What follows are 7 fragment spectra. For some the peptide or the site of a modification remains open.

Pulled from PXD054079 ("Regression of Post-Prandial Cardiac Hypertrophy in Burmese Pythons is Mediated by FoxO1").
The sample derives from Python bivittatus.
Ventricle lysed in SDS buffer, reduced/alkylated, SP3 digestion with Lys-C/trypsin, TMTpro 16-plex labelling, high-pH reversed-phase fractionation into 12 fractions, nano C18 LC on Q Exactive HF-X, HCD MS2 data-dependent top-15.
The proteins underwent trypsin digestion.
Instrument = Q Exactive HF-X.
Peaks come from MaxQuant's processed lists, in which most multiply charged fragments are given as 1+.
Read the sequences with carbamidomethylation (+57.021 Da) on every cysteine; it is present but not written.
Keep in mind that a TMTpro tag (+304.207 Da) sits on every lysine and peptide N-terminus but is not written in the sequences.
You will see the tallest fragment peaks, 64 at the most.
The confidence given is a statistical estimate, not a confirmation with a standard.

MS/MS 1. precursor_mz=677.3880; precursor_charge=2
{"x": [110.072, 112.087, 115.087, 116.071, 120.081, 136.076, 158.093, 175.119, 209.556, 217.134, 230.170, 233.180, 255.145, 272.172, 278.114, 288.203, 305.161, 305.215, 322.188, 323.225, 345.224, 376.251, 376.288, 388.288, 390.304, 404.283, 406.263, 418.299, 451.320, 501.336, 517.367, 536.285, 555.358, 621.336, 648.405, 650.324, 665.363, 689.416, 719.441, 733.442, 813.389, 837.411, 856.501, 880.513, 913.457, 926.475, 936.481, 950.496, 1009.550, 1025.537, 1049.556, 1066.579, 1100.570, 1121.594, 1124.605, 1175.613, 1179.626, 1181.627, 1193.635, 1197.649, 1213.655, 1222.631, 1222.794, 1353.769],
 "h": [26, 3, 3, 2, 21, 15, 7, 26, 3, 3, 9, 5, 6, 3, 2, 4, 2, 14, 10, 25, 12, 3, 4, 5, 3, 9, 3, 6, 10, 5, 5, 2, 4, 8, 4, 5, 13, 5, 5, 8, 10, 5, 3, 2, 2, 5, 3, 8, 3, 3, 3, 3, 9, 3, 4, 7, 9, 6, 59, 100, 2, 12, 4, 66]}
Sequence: VLSEFEGLR
Probability correct: 0.95
Mass error: -0.7 ppm
Backbone bonds with an ion: 7 of 8
Fragment matches: 175.119: y1, 288.203: y2, 345.224: y3, 621.336: y5, 837.411: y7, 950.496: y8, 404.283: b1, 517.367: b2, 733.442: b4, 880.513: b5, 1009.550: b6, 1066.579: b7, 158.093: y1-NH3, 376.288: a1, 1353.769: precursor, 112.087: imm R-NH3, 120.081: imm F, 305.215: tag ion

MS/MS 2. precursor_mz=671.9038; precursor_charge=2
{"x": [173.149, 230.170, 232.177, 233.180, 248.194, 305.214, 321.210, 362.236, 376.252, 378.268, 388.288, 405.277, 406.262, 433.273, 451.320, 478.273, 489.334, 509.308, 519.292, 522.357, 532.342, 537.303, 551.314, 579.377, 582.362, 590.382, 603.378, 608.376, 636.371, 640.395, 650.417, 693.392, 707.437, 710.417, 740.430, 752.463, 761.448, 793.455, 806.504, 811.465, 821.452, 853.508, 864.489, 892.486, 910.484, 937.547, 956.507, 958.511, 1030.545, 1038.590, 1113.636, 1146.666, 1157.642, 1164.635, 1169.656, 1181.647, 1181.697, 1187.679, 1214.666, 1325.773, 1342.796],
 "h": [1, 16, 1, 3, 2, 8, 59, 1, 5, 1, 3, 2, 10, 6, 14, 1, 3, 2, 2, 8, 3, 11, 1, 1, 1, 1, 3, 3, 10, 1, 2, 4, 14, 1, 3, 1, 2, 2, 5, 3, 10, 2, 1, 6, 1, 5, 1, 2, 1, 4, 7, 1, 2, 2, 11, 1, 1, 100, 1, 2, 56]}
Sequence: TMVGQAK
Probability correct: 0.95
Mass error: -0.4 ppm
Backbone bonds with an ion: 6 of 6
Fragment matches: 451.320: y1, 522.357: y2, 650.417: y3, 707.437: y4, 806.504: y5, 937.547: y6, 406.262: b1, 537.303: b2, 636.371: b3, 693.392: b4, 821.452: b5, 892.486: b6, 519.292: b2-H2O, 378.268: a1, 509.308: a2, 608.376: a3, 793.455: a5, 864.489: a6, 1342.796: precursor, 305.214: tag ion

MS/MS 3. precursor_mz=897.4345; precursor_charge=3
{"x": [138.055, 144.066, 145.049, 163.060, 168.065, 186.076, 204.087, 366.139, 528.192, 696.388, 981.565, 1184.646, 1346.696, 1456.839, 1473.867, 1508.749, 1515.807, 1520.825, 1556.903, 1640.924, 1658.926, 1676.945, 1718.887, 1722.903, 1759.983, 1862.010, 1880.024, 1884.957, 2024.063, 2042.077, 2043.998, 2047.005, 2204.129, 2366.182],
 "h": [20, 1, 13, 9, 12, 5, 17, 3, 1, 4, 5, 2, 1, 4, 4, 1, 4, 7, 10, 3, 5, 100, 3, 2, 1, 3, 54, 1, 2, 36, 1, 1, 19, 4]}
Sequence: not identified

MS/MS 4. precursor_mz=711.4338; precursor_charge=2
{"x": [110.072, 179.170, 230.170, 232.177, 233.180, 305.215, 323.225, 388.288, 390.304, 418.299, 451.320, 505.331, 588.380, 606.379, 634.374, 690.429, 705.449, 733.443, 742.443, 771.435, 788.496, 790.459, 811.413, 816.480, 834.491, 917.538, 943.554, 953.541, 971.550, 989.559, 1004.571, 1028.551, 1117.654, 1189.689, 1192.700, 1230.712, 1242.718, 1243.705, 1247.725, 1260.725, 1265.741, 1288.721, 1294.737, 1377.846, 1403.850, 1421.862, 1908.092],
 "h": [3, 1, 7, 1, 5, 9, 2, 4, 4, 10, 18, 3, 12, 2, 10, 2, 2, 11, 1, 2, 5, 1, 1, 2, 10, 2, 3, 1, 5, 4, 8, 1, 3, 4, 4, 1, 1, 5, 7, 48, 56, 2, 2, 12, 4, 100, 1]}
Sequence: LSEVTHK
Probability correct: 0.95
Mass error: -0.3 ppm
Backbone bonds with an ion: 6 of 6
Fragment matches: 451.320: y1, 588.380: y2, 788.496: y4, 917.538: y5, 1004.571: y6, 418.299: b1, 505.331: b2, 634.374: b3, 733.443: b4, 834.491: b5, 971.550: b6, 816.480: b5-H2O, 953.541: b6-H2O, 390.304: a1, 606.379: a3, 705.449: a4, 943.554: a6, 1421.862: precursor, 110.072: imm H, 305.215: tag ion

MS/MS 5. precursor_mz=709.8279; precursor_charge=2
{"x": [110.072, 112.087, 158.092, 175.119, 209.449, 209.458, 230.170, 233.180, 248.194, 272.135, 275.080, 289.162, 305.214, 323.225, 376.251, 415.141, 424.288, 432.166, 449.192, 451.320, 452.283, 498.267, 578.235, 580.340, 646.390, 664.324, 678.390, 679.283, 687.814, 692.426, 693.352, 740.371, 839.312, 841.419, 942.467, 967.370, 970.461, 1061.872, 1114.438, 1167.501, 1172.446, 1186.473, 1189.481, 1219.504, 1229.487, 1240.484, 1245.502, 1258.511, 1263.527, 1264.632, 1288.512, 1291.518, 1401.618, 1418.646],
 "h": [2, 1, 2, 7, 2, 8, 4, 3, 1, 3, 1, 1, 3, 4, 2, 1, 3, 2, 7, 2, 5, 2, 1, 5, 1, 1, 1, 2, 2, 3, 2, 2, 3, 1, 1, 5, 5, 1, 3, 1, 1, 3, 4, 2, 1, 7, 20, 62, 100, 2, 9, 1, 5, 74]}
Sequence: FQCTECNR
Probability correct: 0.90
Mass error: +0.7 ppm
Backbone bonds with an ion: 7 of 7
Fragment matches: 175.119: y1, 289.162: y2, 449.192: y3, 578.235: y4, 679.283: y5, 839.312: y6, 967.370: y7, 452.283: b1, 580.340: b2, 740.371: b3, 841.419: b4, 970.461: b5, 158.092: y1-NH3, 272.135: y2-NH3, 432.166: y3-NH3, 424.288: a1, 942.467: a5, 1418.646: precursor, 112.087: imm R-NH3, 305.214: tag ion

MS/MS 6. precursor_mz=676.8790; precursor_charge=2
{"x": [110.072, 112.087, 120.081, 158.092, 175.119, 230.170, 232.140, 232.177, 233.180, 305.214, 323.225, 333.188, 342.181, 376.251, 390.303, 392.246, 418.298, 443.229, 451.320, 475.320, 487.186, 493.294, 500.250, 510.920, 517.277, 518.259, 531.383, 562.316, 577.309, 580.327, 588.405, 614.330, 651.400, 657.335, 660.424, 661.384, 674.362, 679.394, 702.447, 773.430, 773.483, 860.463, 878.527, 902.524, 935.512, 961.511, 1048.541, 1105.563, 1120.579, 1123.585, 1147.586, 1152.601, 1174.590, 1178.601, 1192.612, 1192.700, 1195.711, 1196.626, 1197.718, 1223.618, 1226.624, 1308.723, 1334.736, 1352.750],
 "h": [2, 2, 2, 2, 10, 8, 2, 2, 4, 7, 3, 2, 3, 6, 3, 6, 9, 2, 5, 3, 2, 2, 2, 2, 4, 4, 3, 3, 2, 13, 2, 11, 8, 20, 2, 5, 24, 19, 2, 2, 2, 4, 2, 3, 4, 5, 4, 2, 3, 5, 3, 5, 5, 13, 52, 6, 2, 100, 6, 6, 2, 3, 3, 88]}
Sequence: STSVPPFTGR
Probability correct: 0.99
Mass error: +1.0 ppm
Backbone bonds with an ion: 8 of 9
Fragment matches: 175.119: y1, 232.140: y2, 333.188: y3, 577.309: y5, 674.362: y6, 773.430: y7, 860.463: y8, 961.511: y9, 392.246: b1, 493.294: b2, 580.327: b3, 679.394: b4, 158.092: y1-NH3, 657.335: y6-NH3, 562.316: b3-H2O, 661.384: b4-H2O, 651.400: a4, 1352.750: precursor, 342.181: internal PPF, 443.229: internal PPFT, 500.250: internal PPFTG, 112.087: imm R-NH3, 120.081: imm F, 305.214: tag ion

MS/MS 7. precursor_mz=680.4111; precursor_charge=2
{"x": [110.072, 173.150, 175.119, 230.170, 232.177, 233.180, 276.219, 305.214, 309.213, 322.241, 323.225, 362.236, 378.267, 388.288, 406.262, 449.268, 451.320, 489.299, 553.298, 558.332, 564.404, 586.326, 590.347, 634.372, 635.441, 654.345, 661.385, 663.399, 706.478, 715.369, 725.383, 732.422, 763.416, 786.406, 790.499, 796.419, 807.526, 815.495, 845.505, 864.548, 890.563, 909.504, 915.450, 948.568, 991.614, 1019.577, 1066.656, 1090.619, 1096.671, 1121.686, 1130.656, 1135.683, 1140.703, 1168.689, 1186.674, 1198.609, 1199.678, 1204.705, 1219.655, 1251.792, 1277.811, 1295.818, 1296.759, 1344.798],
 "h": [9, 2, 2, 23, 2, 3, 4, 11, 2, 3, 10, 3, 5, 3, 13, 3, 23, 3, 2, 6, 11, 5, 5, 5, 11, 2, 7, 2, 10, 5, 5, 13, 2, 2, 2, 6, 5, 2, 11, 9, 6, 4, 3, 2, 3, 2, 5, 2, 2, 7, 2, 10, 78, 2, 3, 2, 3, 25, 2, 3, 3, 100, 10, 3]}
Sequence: TM[Oxidation]TAALK
Probability correct: 0.95
Mass error: -0.9 ppm
Backbone bonds with an ion: 6 of 6
Fragment matches: 451.320: y1, 564.404: y2, 635.441: y3, 706.478: y4, 807.526: y5, 406.262: b1, 553.298: b2, 654.345: b3, 725.383: b4, 796.419: b5, 909.504: b6, 790.499: y5-NH3, 890.563: y6-CH4SO, 489.299: b2-CH4SO, 590.347: b3-CH4SO, 661.385: b4-CH4SO, 732.422: b5-CH4SO, 845.505: b6-CH4SO, 378.267: a1, 305.214: tag ion